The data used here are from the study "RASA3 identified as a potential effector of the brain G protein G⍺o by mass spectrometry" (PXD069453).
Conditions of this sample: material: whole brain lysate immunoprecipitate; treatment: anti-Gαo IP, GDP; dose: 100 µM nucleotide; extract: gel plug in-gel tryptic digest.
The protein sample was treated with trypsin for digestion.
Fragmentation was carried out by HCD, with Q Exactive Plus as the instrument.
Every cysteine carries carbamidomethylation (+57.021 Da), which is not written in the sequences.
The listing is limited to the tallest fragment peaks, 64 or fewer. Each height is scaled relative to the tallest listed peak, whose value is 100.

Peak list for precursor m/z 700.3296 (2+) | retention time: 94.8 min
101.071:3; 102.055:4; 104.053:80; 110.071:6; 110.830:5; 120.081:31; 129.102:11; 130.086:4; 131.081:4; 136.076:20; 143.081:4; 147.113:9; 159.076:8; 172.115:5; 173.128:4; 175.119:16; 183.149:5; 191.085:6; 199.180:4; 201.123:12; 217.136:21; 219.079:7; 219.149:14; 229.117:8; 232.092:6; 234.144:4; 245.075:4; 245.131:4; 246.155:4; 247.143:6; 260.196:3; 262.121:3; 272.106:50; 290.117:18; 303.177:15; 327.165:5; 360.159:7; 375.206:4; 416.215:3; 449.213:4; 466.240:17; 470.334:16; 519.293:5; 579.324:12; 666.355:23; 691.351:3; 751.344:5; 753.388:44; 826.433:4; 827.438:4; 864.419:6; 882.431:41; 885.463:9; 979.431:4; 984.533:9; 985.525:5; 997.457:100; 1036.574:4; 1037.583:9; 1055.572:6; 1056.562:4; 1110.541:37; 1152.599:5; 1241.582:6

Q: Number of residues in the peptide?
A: The peptide has 13 residues.

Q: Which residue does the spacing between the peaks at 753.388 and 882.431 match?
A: The interval measures 129.043 and matches glutamate (E), residue mass 129.043.

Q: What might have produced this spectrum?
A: ASMLDESSLYGAR, 0.99

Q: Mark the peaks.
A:
175.12: y1
246.16: y2
303.18: y3
466.24: y4
579.32: y5
666.36: y6
753.39: y7
882.43: y8
997.46: y9
1110.54: y10
1241.58: y11
159.08: b2
290.12: b3
449.21: y4-NH3
864.42: y8-H2O
272.11: b3-H2O
131.08: a2
262.12: a3
173.13: int(SL-CO)
191.09: int(SM-CO)
201.12: int(SL)
217.14: int(ML-CO)
219.08: int(SM)
229.12: int(LD)
245.08: int(DE)
245.13: int(ML)
360.16: int(MLD)
102.06: Imm-E
104.05: Imm-M
136.08: Imm-Y

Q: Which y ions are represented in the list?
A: y1, y2, y3, y4, y5, y6, y7, y8, y9, y10 and y11.

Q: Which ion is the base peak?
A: mz=997.457; ion=y9; description=the last 9 residues (DESSLYGAR), charge 1+

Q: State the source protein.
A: Isoform 2 of Leucine-rich repeat flightless-interacting protein 1 (Lrrfip1, Q3UZ39-2), residues 152 to 164; it is shared, with other genes numbering 3.

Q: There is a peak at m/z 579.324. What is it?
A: The peak at m/z 579.324 belongs to y5, i.e. the last 5 residues (LYGAR), charge 1+.